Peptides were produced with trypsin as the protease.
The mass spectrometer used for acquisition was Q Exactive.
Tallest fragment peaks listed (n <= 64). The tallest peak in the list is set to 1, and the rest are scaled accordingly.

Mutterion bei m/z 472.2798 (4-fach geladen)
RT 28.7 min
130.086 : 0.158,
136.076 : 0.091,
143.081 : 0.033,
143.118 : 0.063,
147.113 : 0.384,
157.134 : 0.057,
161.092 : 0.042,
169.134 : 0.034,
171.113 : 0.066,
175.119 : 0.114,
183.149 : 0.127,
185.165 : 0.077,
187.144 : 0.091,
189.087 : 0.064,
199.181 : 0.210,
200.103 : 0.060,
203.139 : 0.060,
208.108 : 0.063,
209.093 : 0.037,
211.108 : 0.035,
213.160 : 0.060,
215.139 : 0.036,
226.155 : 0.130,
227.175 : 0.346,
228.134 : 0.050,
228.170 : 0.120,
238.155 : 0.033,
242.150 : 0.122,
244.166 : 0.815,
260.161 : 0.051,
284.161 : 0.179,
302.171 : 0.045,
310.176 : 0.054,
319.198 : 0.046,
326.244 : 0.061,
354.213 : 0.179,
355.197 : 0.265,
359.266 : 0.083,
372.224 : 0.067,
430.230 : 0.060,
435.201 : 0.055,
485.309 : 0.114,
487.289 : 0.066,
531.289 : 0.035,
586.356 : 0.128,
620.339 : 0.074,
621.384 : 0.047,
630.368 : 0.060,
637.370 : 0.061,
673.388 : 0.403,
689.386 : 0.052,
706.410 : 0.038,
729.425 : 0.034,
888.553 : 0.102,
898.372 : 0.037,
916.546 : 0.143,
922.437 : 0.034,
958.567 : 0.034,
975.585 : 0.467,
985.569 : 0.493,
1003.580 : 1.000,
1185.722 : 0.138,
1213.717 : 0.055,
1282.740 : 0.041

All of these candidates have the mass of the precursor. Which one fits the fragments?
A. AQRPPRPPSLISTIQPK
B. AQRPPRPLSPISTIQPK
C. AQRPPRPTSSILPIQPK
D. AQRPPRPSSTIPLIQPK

B, namely AQRPPRPLSPISTIQPK. The b and y ion matches total 9 for A, 11 for B, 7 for C and 6 for D.

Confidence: 0.99
Ion assignments: y1-NH3 at 130.086, y1 at 147.113, int. ST-CO at 161.092, int. TI-CO at 187.144, int. ST at 189.087, b2 at 200.103, int. TI at 215.139, y2-H2O at 226.155, int. IQ at 242.150, y2 at 244.166, int. IST-H2O at 284.161, int. IST at 302.171, y3-H2O at 354.213, y3-NH3 at 355.197, y3 at 372.224, int. STIQ at 430.230, y4 at 485.309, y5 at 586.356, y6 at 673.388, b6-NH3 at 689.386, b6 at 706.410, a8 at 888.553, b8 at 916.546, a9 at 975.585, b9-H2O at 985.569, b9 at 1003.580, a11 at 1185.722, b11 at 1213.717, b12-H2O at 1282.740